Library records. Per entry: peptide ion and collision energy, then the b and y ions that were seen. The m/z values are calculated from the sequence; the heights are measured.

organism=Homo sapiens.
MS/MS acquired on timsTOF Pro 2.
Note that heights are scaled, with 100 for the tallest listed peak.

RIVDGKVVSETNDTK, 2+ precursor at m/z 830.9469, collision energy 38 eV
369.261|56 <b3+>; 484.288|100 <b4+>; 541.309|57 <b5+>; 669.404|25 <b6+>; 707.321|73 <y6+>
794.353|24 <y7+>; 893.421|11 <y8+>; 992.490|32 <y9+>; 1177.606|33 <y11+>; 1292.633|11 <y12+>
1298.706|13 <b12+>; 1413.733|79 <b13+>

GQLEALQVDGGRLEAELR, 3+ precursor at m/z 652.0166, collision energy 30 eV
186.087|99 <b2+>; 288.203|14 <y2+>; 299.171|96 <b3+>; 443.759|28 <y7++>; 488.283|67 <y4+>
499.251|13 <b5+>; 500.780|32 <y9++>; 558.294|66 <y10++>; 607.828|100 <y11++>; 612.335|33 <b6+>
617.325|33 <y5+>; 671.857|57 <y12++>; 728.399|48 <y13++>; 763.918|32 <y14++>; 828.439|84 <y15++>
839.462|51 <b8+>; 884.981|91 <y16++>; 890.465|25 <b17++>; 943.532|62 <y8+>; 1000.553|25 <y9+>

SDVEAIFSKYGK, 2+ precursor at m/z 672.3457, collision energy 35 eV
302.135|38 <b3+>; 367.198|100 <y3+>; 431.177|57 <b4+>; 495.293|35 <y4+>; 502.214|77 <b5+>
582.325|39 <y5+>; 729.393|78 <y6+>; 842.477|9 <y7+>; 913.514|41 <y8+>; 977.494|24 <b9+>
1042.557|44 <y9+>

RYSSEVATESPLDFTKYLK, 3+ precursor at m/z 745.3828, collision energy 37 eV
397.196|75 <b7++>; 423.260|41 <y3+>; 447.719|48 <b8++>; 457.753|52 <y7++>; 494.236|52 <b4+>
512.241|44 <b9++>; 514.295|50 <y8++>; 551.355|10 <y4+>; 562.821|81 <y9++>; 604.283|23 <b11++>
606.337|100 <y10++>; 623.278|48 <b5+>; 652.403|26 <y5+>; 722.347|39 <b6+>; 793.384|95 <b7+>
799.471|27 <y6+>; 894.432|27 <b8+>; 914.498|24 <y7+>; 1023.474|21 <b9+>; 1027.582|22 <y8+>
1110.506|47 <b10+>; 1124.635|39 <y9+>; 1211.667|41 <y10+>; 1441.757|10 <y12+>

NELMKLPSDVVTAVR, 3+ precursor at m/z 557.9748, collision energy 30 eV
357.177|65 <b3+>; 446.272|44 <y4+>; 472.264|47 <y9++>; 528.806|20 <y10++>; 545.341|82 <y5+>
564.292|64 <b10++>; 644.409|85 <y6+>; 658.374|38 <y12++>; 699.869|100 <b13++>; 846.468|18 <y8+>
943.521|18 <y9+>; 1028.508|58 <b9+>; 1056.605|36 <y10+>; 1127.577|45 <b10+>

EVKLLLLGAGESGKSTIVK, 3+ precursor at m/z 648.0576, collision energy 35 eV
357.213|11 <b3+>; 366.734|100 <y7++>; 410.250|68 <y8++>; 470.297|49 <b4+>; 474.772|51 <y9++>
503.282|50 <y10++>; 538.801|65 <y11++>; 547.345|57 <y5+>; 567.312|27 <y12++>; 583.381|44 <b5+>
623.854|22 <y13++>; 675.440|23 <y6+>; 696.465|61 <b6+>; 732.461|11 <y7+>; 741.930|43 <b15++>
819.493|24 <y8+>; 857.527|11 <y17++>; 948.536|26 <y9+>; 1005.557|10 <y10+>; 1133.616|38 <y12+>
1246.700|24 <y13+>

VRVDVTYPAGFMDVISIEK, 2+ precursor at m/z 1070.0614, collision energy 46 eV
389.239|43 <y3+>; 470.272|83 <b4+>; 476.271|76 <y4+>; 589.356|65 <y5+>; 833.452|13 <b7+>
934.491|40 <y8+>; 1205.631|100 <b11+>; 1306.671|13 <y12+>; 1663.851|36 <b15+>; 1669.851|13 <y15+>